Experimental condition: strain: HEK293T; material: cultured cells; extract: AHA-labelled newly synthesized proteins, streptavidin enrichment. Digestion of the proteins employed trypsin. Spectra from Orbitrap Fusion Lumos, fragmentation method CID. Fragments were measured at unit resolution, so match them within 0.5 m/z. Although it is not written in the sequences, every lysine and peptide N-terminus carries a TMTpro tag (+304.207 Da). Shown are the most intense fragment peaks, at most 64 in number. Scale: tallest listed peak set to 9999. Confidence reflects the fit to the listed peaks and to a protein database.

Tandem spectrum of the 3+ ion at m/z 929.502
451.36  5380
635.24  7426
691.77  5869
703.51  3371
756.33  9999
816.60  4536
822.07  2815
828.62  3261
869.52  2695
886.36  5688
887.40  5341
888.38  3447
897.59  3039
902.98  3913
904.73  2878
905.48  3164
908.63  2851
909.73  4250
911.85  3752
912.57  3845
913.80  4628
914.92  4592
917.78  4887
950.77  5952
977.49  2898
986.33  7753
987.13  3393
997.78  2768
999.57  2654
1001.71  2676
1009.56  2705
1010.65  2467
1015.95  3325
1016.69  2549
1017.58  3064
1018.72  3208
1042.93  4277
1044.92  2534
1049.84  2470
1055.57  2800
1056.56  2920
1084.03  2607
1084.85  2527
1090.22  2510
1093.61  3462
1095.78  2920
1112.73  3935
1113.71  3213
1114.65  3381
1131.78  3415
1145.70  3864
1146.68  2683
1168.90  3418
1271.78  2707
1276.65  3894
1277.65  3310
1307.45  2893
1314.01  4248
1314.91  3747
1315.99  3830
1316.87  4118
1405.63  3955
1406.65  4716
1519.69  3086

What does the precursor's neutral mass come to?
Multiplying (m/z − 1.00728) by 3 gives a neutral mass of 2785.484 Da.

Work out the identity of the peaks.
1016.69  y9
1145.70  y10 +E
1276.65  y11 +M
1405.63  y12 +E
828.62  y14²⁺ +HL
1018.72  b7
1131.78  b8 +L
635.24  b9²⁺ +H
691.77  b10²⁺ +L
756.33  b11²⁺ +E
886.36  b13²⁺ +ME
950.77  b14²⁺ +E
1042.93  b16²⁺ +AL
869.52  y8-H2O
999.57  y9-NH3
703.51  y6 or y12²⁺
816.60  y7 or b5
986.33  b15²⁺ or y17²⁺
1084.03  b17-H2O²⁺ or y19-NH3²⁺
1146.68  y10+i
1277.65  y11+i

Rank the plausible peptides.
{"LVSIVDSLHLEMEEALTEQVAR": "99%"}